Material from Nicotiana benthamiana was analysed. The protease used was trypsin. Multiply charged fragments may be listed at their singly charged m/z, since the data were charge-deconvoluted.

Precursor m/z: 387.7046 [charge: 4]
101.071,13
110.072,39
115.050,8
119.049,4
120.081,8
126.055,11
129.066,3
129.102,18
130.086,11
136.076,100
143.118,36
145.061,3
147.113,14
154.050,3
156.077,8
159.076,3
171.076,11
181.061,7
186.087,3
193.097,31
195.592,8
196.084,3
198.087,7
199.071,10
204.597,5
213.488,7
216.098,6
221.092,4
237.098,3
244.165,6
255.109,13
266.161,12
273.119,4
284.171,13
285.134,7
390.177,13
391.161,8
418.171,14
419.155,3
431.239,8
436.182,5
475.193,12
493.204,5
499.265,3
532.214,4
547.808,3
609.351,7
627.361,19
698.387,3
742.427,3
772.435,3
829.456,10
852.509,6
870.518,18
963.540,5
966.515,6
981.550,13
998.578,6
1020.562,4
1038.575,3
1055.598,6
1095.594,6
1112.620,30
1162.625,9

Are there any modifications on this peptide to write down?
The answer is no.

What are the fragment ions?
y1 147.113 | y2 284.171 | y3 431.239 | y7 870.518 | y8 998.578 | y9 1055.598 | y10 1112.620 | b2 216.098 | b3 273.119 | b4 436.182 | b5 493.204 | y1-H2O 129.102 | y1-NH3 130.086 | y2-H2O 266.161 | y7-H2O 852.509 | y8-NH3 981.550 | y9-NH3 1038.575 | y10-NH3 1095.594 | y10-H2O(2+) 547.808 | b2-H2O 198.087 | b2-NH3 199.071 | b3-H2O 255.109 | b4-H2O 418.171 | b4-NH3 419.155 | b5-H2O 475.193 | b6-H2O 532.214 | a1 101.071 | int. GG 115.050 | int. SG 145.061 | int. GQ 186.087 | int. GY-CO 193.097 | int. GY 221.092 | int. FH 285.134 | Imm-H 110.072 | Imm-F 120.081 | Imm-Y 136.076

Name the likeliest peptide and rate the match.
QSGYGGQTKPIFHK
Certainty: firm, 99%

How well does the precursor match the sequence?
m/z (calc) = 387.7046; error = 0.0 ppm.

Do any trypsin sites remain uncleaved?
Zero missed sites.

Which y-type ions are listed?
y1, y2, y3, y7, y8, y9 and y10.

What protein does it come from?
60S ribosomal protein L44-like (LOC104219623, A0A1U7VKU7, Nicotiana sylvestris), residues 70 to 83.